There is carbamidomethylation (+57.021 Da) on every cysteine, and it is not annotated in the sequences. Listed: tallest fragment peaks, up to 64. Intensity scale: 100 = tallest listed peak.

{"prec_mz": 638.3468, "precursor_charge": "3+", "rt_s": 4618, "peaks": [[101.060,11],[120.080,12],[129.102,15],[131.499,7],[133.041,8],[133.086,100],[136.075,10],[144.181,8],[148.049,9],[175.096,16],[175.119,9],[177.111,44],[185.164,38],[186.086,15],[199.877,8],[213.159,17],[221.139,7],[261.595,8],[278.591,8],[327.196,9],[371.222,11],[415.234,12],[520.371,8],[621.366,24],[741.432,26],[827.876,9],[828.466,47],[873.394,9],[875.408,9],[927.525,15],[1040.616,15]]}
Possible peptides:
1) VLGQVSCELVSPK[GG]LNR 90%
PTMs: a diglycine remnant of ubiquitin on K13; Elemental formula: C81H141N25O26S; Calculated mass: 1912.0200 Da; Precursor error: -0.8 ppm; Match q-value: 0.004; Taxon: Homo sapiens
Peak annotations: 175.119 -> y1, 741.432 -> y5, 371.222 -> y5++, 828.466 -> y6, 927.525 -> y7, 1040.616 -> y8, 213.159 -> b2, 185.164 -> a2, 133.041 -> Imm-C(cam)

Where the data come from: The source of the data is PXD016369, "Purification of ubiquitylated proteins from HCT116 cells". Material from Homo sapiens was analysed. The sample: strain: HCT116; material: cells; health: colon carcinoma; treatment: untreated; dose: 0 M; time: 0 min; extract: di-Gly peptide enrichment of TUBE-captured ubiquitylated proteins. The proteins were cleaved with trypsin. Instrument = Q Exactive.